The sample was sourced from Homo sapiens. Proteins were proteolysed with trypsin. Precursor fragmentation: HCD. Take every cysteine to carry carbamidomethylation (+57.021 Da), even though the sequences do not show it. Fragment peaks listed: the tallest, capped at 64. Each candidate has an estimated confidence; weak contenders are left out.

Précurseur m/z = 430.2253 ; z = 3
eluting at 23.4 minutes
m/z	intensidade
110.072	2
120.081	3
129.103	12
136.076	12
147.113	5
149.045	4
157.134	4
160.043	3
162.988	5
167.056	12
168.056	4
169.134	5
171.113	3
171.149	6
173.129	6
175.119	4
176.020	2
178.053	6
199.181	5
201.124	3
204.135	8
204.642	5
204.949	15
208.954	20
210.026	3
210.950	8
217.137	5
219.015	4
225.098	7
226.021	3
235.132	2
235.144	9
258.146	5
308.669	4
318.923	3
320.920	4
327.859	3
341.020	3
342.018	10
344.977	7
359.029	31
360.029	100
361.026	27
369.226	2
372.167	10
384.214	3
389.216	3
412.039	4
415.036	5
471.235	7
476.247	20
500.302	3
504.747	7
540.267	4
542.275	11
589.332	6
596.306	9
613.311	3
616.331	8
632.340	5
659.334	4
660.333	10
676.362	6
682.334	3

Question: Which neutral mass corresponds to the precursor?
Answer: Mass (neutral) 1287.654 Da, computed as (m/z − 1.00728) × 3.

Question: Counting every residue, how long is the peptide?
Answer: Peptide length = 12 residues.

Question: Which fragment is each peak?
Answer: 147.113 = y1, 389.216 = y3, 476.247 = y4, 589.332 = y5, 676.362 = y6, 225.098 = b2, 372.167 = b3, 471.235 = b4, 542.275 = b5, 613.311 = b6, 129.103 = y1-H2O, 258.146 = y2-NH3, 659.334 = y6-NH3, 682.334 = b7-H2O, 110.072 = Imm-H, 120.081 = Imm-F

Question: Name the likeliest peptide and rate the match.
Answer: SHFVAASLSNQK, probability 0.99

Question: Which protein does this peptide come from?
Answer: ATP-dependent RNA helicase DDX42 (DDX42, Q86XP3), residues 709 to 720.